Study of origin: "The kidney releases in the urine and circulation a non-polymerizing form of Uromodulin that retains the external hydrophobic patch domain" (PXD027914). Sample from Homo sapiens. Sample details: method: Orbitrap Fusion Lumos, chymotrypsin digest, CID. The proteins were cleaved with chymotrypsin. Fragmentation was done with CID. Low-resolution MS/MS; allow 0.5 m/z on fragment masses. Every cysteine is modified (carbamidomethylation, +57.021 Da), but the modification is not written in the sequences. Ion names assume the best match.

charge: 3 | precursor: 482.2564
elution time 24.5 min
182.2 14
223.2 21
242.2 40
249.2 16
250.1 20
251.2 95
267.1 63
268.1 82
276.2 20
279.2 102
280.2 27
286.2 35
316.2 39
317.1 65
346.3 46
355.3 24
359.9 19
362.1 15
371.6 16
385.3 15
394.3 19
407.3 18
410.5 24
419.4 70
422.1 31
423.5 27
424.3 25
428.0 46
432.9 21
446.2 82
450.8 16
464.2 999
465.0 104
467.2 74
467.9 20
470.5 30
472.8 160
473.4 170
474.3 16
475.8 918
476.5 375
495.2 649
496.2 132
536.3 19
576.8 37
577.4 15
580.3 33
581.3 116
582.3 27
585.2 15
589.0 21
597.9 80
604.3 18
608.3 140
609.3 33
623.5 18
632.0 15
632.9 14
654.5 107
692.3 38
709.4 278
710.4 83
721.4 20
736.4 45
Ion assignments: 581.3 is y5, 709.4 is y6, 355.3 is y6(2+), 419.4 is y7(2+), 475.8 is y8(2+), 597.9 is y10(2+), 654.5 is y11(2+), 251.2 is b2, 495.2 is b4, 608.3 is b5, 736.4 is b6, 432.9 is b7(2+), 223.2 is a2, 496.2 is b4 isotope, 582.3 is y5 isotope, 609.3 is b5 isotope, 710.4 is y6 isotope
Matches:
#1 HLEDIKQGRVSY (confidence 0.99)
Mods: none; Monoisotopic mass: 1443.7470 Da; Matched intensity: 48%; Bond coverage: 6 of 11; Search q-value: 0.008; Protein: FRAS1-related extracellular matrix protein 2 (FREM2, Q5SZK8); Taxon: Homo sapiens; Observed mass: 1443.747 Da; Stretches of unproven order: E3-D4, G8-Y12